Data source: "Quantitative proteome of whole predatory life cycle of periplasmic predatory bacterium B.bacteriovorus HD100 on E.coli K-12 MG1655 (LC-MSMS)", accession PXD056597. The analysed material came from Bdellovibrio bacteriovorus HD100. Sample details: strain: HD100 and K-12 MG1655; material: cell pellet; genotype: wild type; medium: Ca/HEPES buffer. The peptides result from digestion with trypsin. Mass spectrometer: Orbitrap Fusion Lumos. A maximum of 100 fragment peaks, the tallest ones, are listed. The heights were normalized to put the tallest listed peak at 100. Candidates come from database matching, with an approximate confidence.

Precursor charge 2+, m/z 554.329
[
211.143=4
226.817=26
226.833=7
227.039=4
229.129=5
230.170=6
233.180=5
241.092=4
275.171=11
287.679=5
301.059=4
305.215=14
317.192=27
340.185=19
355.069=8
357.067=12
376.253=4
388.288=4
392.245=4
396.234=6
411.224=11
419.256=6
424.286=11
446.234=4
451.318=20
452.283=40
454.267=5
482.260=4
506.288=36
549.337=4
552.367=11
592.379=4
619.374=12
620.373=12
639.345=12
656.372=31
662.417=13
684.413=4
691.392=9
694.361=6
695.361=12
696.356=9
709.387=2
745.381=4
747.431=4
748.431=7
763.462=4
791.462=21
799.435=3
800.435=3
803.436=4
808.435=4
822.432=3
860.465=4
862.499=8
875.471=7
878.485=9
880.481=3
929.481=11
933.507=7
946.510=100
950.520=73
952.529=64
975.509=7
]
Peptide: [TMTpro]-FPLEAAR
Est. probability: 95%
Molecular formula: C45[13C]7H83N11[15N]2O13 | Protein match: Outer membrane lipoprotein BamD-like domain-containing protein (Bd0006, Q6MRR6) | Position in protein: 55-61 | Taxon: Bdellovibrio bacteriovorus | Observed mass: 1106.643 Da | Residues the ladder does not order: A6-R7
Fragment assignments: {"y3": 317.192, "y4": 446.234, "y6": 656.372, "b1": 452.283, "b2": 549.337, "b3": 662.417, "b4": 791.462, "b5": 862.499, "y2-NH3": 229.129, "y6-NH3": 639.345, "a1": 424.286, "a4": 763.462, "internal-PLE": 340.185, "internal-PLEA": 411.224, "internal-PLEAA": 482.260, "tag ion": 305.215}